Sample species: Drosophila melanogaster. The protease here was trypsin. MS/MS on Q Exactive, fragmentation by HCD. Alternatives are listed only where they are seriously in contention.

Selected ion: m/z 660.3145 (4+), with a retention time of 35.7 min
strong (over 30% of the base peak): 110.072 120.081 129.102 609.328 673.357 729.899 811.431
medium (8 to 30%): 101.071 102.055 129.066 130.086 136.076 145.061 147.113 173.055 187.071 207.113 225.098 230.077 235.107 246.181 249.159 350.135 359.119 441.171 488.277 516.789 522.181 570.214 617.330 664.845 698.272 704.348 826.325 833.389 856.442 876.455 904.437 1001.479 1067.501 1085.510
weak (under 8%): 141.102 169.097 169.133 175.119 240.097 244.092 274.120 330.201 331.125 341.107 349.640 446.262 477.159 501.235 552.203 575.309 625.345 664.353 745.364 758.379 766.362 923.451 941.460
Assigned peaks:
147.113,y1
246.181,y2
446.262,y4
575.309,y5
704.348,y6
833.389,y7
1001.479,y9
758.379,y13++
856.442,y15++
225.098,b2
441.171,b4
570.214,b5
698.272,b6
349.640,b6++
826.325,b7
129.102,y1-H2O
130.086,y1-NH3
552.203,b5-H2O
101.071,imm Q
102.055,imm E
110.072,imm H
Interpretation: HSESEQQTPVKKEEPAEEEAEVK (confidence 99%)
Modified residues: none | Formula: C110H176N30O45 | Calculated mass: 2637.2406 Da | Precursor mass error: -4.4 ppm | Matched intensity: 30% | Cleavages seen: 14 of 22 | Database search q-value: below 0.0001 | Neutral mass: 2637.229 Da | Stretches of unproven order: H1-S2, E3-S4, P9-V10, K11-E14, P15-A16, A20-E21